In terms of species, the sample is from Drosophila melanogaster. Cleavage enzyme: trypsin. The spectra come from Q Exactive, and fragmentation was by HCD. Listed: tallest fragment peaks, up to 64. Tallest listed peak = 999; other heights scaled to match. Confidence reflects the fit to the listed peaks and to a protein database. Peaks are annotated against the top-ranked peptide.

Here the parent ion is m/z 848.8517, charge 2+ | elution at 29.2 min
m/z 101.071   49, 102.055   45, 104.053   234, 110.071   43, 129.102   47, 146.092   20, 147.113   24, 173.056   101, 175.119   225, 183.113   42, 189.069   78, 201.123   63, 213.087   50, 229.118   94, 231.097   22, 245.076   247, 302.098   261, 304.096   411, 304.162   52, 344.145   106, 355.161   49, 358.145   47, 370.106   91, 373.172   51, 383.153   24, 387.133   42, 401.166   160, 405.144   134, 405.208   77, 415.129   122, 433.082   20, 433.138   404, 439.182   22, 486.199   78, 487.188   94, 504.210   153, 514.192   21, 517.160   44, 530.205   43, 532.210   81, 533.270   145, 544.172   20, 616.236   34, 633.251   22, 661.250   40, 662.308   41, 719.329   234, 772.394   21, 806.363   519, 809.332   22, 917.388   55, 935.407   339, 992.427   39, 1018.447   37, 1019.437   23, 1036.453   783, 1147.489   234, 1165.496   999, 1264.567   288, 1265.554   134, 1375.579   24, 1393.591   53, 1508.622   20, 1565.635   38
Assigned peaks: y1 +R = 175.12, y2 +E = 304.16, y3 +T = 405.21, y4 +Q = 533.27, y5 +E = 662.31, y6 +G = 719.33, y7 +S = 806.36, y8 +E = 935.41, y9 +T = 1036.45, y10 +E = 1165.50, y11 +V = 1264.57, y12 +E = 1393.59, y13 +D = 1508.62, y14 +G = 1565.64, b2 +MG = 189.07, b3 +D = 304.10, b4 +E = 433.14, b5 +V = 532.21, b6 +E = 661.25, y8-H2O = 917.39, y9-H2O = 1018.45, y9-NH3 = 1019.44, y10-H2O = 1147.49, y12-H2O = 1375.58, b4-H2O = 415.13, b5-H2O = 514.19, a4 = 405.14, a5 = 504.21, a6 = 633.25, int. GD = 173.06, int. EV-CO = 201.12, int. ET-H2O = 213.09, int. EV = 229.12, int. ET = 231.10, int. DE = 245.08, int. GDE = 302.10, int. DEV = 344.15, int. GDEV = 401.17, imm. Q = 101.07, imm. E = 102.06, imm. M = 104.05
Top candidate: MGDEVETESGEQTER [99%]
Mods: none
Precursor mass error: -0.3 ppm
Bonds covered: 14 of 14
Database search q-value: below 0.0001
Observed mass: 1695.689 Da
Order not shown by the fragments: none